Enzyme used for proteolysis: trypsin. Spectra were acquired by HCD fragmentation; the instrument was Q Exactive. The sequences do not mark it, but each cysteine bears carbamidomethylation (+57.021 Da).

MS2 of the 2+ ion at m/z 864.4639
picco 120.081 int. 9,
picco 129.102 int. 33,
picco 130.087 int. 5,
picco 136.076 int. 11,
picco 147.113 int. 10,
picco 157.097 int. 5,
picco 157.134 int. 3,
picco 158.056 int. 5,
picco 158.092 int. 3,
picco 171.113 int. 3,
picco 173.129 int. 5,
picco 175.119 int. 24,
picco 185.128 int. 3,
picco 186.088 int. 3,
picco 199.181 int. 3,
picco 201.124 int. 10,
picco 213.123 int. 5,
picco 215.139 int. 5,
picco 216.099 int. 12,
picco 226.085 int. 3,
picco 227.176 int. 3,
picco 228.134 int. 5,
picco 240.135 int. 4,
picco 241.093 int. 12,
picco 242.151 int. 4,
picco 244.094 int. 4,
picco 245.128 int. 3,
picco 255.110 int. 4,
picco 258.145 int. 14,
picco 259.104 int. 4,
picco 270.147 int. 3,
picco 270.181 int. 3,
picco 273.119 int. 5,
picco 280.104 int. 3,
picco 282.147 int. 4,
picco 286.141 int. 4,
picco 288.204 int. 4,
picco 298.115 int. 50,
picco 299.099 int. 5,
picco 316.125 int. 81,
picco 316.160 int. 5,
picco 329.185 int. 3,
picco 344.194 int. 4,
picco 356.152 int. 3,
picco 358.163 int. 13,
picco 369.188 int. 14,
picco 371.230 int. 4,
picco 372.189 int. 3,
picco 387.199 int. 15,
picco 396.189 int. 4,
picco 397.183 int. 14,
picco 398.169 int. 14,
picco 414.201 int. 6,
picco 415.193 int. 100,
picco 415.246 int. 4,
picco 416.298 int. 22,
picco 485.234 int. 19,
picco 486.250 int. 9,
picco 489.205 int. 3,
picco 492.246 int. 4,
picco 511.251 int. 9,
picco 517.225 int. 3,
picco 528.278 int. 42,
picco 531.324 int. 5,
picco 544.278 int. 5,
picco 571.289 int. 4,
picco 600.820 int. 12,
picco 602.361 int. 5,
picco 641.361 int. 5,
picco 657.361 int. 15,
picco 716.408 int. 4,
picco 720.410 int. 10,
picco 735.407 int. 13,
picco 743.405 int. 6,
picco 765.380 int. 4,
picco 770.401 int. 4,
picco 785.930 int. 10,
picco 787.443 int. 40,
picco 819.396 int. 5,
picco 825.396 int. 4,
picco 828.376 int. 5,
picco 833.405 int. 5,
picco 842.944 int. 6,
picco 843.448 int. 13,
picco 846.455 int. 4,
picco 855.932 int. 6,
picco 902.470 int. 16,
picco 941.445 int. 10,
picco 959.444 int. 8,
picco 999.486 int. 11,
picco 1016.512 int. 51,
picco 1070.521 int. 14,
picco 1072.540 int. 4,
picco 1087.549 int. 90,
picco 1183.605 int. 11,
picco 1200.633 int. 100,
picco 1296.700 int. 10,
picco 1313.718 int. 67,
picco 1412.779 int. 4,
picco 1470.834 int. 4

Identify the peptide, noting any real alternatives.
[+43.0058]-NTGVILANDANADRLK, probability 85%

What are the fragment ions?
- 129.102: y1-H2O+
- 130.087: y1-NH3+
- 147.113: y1+
- 157.097: internal-GV
- 157.134: internal-LA-CO
- 158.056: b1+
- 158.092: internal-AN-CO
- 185.128: internal-LA
- 186.088: internal-AN
- 199.181: internal-IL-CO
- 227.176: internal-IL
- 240.135: internal-TGV-H2O
- 241.093: b2-H2O+
- 258.145: internal-TGV
- 259.104: b2+
- 270.181: internal-GVI
- 298.115: b3-H2O+
- 299.099: b3-NH3+
- 316.125: b3+
- 371.230: internal-TGVI
- 387.199: a4+
- 397.183: b4-H2O+
- 398.169: b4-NH3+
- 414.201: internal-LAND
- 415.193: b4+
- 416.298: y3+
- 511.251: b5-NH3+
- 528.278: b5+
- 531.324: y4+
- 544.278: y10++
- 600.820: y11++
- 602.361: y5+
- 641.361: b6+
- 657.361: y12++
- 716.408: y6+
- 735.407: y14++
- 785.930: y15++
- 787.443: y7+
- 902.470: y8+
- 999.486: y9-NH3+
- 1016.512: y9+
- 1070.521: y10-NH3+
- 1087.549: y10+
- 1183.605: y11-NH3+
- 1200.633: y11+
- 1296.700: y12-NH3+
- 1313.718: y12+
- 1412.779: y13+

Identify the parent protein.
28S rRNA (cytosine-C(5))-methyltransferase (Nop2, Q922K7), residues 393 to 408.

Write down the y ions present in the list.
y1, y3, y4, y5, y6, y7, y8, y9, y10, y11, y12, y13, y14 and y15.

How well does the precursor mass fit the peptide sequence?
m/z calculated: 864.4554. Resulting error: +9.9 ppm.